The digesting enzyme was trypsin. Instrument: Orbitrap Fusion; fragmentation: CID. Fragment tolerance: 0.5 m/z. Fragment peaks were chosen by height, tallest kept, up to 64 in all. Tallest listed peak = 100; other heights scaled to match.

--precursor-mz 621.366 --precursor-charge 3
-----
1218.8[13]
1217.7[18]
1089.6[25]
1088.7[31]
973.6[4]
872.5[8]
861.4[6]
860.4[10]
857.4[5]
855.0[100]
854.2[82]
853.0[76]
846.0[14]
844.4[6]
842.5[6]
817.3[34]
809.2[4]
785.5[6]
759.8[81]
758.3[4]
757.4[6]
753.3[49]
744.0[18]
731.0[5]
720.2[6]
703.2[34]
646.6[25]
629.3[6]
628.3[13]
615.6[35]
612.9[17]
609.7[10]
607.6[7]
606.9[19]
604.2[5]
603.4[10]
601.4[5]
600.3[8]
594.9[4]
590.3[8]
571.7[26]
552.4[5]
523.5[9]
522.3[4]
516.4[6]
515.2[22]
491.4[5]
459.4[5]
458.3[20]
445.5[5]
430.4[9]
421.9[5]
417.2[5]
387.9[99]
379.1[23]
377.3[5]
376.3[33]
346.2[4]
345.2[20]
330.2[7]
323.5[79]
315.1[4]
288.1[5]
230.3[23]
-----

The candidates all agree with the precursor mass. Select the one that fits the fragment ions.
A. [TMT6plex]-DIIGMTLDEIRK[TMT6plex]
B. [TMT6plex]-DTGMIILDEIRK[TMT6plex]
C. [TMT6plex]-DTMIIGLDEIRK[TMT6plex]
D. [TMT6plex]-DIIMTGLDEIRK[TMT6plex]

The answer is A. Per candidate, the matched b and y ions number 17 for A, 11 for B, 11 for C and 15 for D.

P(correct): 0.99
Peaks accounted for: y1 at 376.3, y3(2+) at 323.5, y4(2+) at 387.9, y5(2+) at 445.5, y7(2+) at 552.4, y9(2+) at 646.6, y10(2+) at 703.2, y11(2+) at 759.8, b1 at 345.2, b2 at 458.3, b3 at 571.7, b4 at 628.3, b6 at 860.4, b7 at 973.6, b8 at 1088.7, b9 at 1217.7, b11(2+) at 744.0, y5-NH3 at 872.5, b6-H2O at 842.5, b6-H2O(2+) at 421.9, a2 at 430.4, parent-H2O(3+) at 615.6, y1 13C at 377.3, b2 13C at 459.4, b4 13C at 629.3, b6 13C at 861.4, b8 13C at 1089.6, b9 13C at 1218.8